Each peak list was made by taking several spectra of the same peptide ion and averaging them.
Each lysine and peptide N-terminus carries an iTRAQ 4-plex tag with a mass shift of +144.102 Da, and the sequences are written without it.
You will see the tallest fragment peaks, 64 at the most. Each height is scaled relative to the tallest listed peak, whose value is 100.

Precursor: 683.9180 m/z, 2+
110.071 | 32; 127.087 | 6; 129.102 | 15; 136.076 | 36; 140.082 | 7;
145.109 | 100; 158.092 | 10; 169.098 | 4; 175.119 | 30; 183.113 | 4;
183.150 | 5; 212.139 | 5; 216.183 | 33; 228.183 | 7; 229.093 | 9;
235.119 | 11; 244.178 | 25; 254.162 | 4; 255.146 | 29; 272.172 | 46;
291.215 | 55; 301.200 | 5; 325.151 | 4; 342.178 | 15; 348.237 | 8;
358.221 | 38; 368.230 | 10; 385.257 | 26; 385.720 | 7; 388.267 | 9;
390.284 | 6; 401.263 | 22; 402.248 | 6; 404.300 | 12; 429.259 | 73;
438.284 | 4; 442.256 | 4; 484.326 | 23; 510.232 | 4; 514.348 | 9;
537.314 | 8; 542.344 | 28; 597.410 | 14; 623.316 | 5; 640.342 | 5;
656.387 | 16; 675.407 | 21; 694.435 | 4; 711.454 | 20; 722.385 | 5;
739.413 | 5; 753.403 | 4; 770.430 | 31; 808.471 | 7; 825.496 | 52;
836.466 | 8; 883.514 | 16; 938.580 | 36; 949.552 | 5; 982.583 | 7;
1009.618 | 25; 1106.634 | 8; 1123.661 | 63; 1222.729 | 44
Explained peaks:
  175.119 y1 +R
  272.172 y2 +P
  385.257 y3 +L
  484.326 y4 +V
  597.410 y5 +I
  711.454 y6 +N
  825.496 y7 +N
  938.580 y8 +L
  1009.618 y9 +A
  1123.661 y10 +N
  244.178 b1 +V
  358.221 b2 +N
  429.259 b3 +A
  542.344 b4 +L
  656.387 b5 +N
  770.430 b6 +N
  883.514 b7 +I
  982.583 b8 +V
  158.092 y1-NH3
  254.162 y2-H2O
  255.146 y2-NH3
  368.230 y3-NH3
  808.471 y7-NH3
  1106.634 y10-NH3
  753.403 b6-NH3
  216.183 a1
  401.263 a3
  514.348 a4
  675.407 precursor-NH3 2+
  229.093 int NN
  342.178 int LNN
  145.109 cleaved tag
Assignment: VNALNNIVLPR
Confidence: 99%
Not ruled out: none found
PTMs: only the fixed ones | Formula: C58[13C]3H107N18[15N]O16 | Calculated mass: 1365.8214 Da | Intensity explained: 71% | Order taken from the database: none

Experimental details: The sample originates from Plasmodium falciparum. Which fragmentation method? HCD.